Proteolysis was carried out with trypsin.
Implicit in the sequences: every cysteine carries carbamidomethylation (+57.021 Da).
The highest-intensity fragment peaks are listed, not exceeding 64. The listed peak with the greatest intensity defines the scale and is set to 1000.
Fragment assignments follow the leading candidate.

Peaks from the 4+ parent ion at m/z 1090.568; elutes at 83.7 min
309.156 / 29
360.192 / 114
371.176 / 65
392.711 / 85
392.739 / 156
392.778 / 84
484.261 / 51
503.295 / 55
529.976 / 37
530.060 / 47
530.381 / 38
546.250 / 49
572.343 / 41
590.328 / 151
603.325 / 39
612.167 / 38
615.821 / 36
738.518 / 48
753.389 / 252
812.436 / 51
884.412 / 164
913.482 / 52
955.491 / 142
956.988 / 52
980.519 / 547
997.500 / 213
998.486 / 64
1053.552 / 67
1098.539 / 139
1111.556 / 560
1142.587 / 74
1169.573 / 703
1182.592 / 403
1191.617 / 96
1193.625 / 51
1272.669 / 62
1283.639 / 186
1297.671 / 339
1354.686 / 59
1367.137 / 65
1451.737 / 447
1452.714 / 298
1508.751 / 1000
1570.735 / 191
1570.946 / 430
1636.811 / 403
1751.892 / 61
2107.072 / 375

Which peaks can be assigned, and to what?
1508.751 (y(15)), 1169.573 (b(10)), 1111.556 (y(10)), 980.519 (y(9)), 1451.737 (y(14)), 1182.592 (y(11)), 1636.811 (y(16)), 1297.671 (b(11)), 753.389 (y(6)), 997.500 (b(8)), 1283.639 (y(12)), 884.412 (b(7)), 590.328 (y(5)), 955.491 (b(16)²⁺), 1098.539 (b(9)), 360.192 (internal PVY), 1191.617 (b(20)²⁺), 1053.552 (b(18)²⁺), 371.176 (internal PCL), 1354.686 (y(13)), 503.295 (y(4)), 484.261 (internal PCLL), 572.343 (internal PVYLV)

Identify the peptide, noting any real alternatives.
RCFYASVLTAKPCLLEPVYLVEIQGPATAMGGIYSTLNR
Confidence: 0.99

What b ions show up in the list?
b7, b8, b9, b10, b11, b16, b18 and b20.

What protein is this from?
Tr-type G domain-containing protein (A0A5K4F8X9), residues 719 to 757.

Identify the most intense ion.
m/z 1508.751 is due to y(15), that is, the last 15 residues (GPATAMGGIYSTLNR), charge 1+.